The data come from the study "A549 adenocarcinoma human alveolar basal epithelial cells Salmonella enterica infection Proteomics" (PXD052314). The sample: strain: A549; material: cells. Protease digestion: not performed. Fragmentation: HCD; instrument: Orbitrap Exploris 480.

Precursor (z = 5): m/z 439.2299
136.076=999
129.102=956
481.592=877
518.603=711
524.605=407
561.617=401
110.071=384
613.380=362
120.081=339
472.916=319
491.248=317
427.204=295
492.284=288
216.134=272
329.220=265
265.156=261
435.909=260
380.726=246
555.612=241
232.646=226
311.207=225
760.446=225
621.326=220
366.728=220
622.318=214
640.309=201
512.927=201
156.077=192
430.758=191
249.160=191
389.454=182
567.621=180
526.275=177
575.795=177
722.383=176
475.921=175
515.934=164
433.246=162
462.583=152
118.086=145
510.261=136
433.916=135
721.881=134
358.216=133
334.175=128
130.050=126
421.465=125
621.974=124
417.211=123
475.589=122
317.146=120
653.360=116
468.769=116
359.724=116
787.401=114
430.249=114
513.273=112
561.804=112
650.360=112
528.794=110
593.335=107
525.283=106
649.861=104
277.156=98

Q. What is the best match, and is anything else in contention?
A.
  SKLYEEGSNKRLFNVDRH (almost certain)

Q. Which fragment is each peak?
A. 110.071 imm(H); 120.081 imm(F); 136.076 imm(Y); 156.077 y1; 216.134 b2; 249.160 int(LY-CO); 277.156 int(LY); 311.207 b3-H2O; 329.220 b3; 427.204 y3; 462.583 y11+++; 481.592 y12+++; 492.284 b4; 524.605 y13+++; 526.275 y4; 528.794 y8++; 567.621 y14+++; 621.326 b5; 621.974 y15+++; 640.309 y5; 649.861 y10++; 650.360 y10++ M+1; 721.881 y12++; 722.383 y12++ M+1

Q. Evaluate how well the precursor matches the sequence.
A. m/z (calc) = 439.2300; error = -0.1 ppm.

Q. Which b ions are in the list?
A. b2, b3, b4 and b5.

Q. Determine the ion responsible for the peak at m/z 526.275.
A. The peak at m/z 526.275 is the ion y4, which here means the last 4 residues (VDRH), charge 1+.

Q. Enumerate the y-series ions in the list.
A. y1, y3, y4, y5, y8, y10, y11, y12, y13, y14 and y15.